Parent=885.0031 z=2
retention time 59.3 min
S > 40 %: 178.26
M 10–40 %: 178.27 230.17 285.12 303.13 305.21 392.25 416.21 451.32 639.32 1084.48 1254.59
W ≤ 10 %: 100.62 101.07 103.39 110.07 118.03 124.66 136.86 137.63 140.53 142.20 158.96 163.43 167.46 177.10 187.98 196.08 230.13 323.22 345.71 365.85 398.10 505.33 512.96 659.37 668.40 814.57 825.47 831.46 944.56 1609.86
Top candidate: [+304.2071]-SIYYITGESK[+304.2071], secure
Precursor mass error: +0.7 ppm
Explained intensity: 17%
Cleavages seen: 6 of 9
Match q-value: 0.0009
Species: Mus musculus
Fragment assignments:
ion	m/z
y1	451.32
y5	825.47
b1	392.25
b2	505.33
b3	668.40
b4	831.46
cleaved tag	305.21

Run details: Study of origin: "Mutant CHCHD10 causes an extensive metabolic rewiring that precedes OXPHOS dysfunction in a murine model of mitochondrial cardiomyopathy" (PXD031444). The sample was sourced from Mus musculus. Conditions of this sample: material: heart. Peptides were generated by digestion with trypsin. Which instrument and fragmentation? Orbitrap Fusion Lumos and HCD.